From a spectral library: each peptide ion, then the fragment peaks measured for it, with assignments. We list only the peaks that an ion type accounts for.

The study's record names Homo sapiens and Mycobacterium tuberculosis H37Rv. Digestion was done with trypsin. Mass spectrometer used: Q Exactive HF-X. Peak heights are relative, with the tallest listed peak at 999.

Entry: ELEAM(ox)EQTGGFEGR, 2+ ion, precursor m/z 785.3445
101.07 152 Imm-Q
102.06 299 a1
175.12 344 y1
201.09 230 int. EA
215.14 999 a2
216.10 83 int. TGG
219.08 158 int. AM(ox)
225.12 395 b2-H2O
232.14 616 y2
243.13 484 b2
277.08 218 int. M(ox)E
330.11 195 int. EAM(ox)-H2O
348.12 265 int. EAM(ox)
354.17 378 b3-H2O
361.18 263 y3
372.17 251 b3
405.14 88 int. M(ox)EQ
425.20 432 b4-H2O
564.24 80 y10++
565.27 247 y5
622.29 924 y6
723.34 935 y7
833.39 105 y8-H2O
834.38 299 y8-NH3
851.40 637 y8
962.43 173 y9-H2O
980.44 901 y9
1063.48 365 y10-CH4SO
1127.48 299 y10
1134.52 356 y11-CH4SO
1198.51 361 y11
1263.56 181 y12-CH4SO
1327.55 155 y12
Reliability: almost certain

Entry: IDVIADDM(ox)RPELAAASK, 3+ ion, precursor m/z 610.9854
129.10 649 y1-H2O
130.09 311 y1-NH3
147.11 671 y1
201.12 473 a2
229.12 999 b2
234.15 166 y2
288.16 181 y3-NH3
305.18 249 y3
328.19 606 b3
513.29 204 y10-CH4SO++
545.29 219 y10++
602.80 215 y11++
663.84 368 y13-CH4SO++
695.83 794 y13++
720.38 489 y14-CH4SO++
752.38 477 y14++
801.91 478 y15++
827.42 300 y16-CH4SO++
859.42 257 y16++
Reliability: highly likely